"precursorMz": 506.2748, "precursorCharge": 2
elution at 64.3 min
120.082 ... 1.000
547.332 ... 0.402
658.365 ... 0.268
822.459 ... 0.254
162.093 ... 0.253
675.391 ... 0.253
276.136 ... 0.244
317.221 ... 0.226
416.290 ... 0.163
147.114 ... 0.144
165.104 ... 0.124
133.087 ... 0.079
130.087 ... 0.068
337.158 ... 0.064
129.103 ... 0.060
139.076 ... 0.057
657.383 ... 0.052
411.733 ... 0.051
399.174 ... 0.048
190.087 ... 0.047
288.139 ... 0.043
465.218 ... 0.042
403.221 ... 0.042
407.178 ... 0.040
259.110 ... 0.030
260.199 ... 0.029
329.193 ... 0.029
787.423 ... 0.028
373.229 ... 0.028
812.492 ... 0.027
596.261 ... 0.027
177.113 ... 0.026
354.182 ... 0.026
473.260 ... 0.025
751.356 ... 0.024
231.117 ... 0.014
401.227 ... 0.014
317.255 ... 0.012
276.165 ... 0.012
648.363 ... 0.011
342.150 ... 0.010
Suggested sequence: (+42.01)-FFQMVGLK
Confidence: very high, 99%
Explained intensity: 85%
Protein match: Parvalbumin alpha (PVALB, P20472)
Position in protein: 30-37
Neutral mass: 1010.535 Da
Stretches of unproven order: none
Annotated peaks: y1 = 147.114; y2 = 260.199; y3 = 317.221; y4 = 416.290; y5 = 547.332; y6 = 675.391; y7 = 822.459; y7^2 = 411.733; b1 = 190.087; b2 = 337.158; b3 = 465.218; b4 = 596.261; y1-H2O = 129.103; y1-NH3 = 130.087; y6-NH3 = 658.365; y7-NH3^2 = 403.221; a1 = 162.093; int MV = 231.117; int FQ = 276.136; int MVG = 288.139; int MVGL = 401.227; int FQM = 407.178; F immonium = 120.082

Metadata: Taxonomy: Homo sapiens. The digestion used trypsin. Spectra were acquired by HCD fragmentation.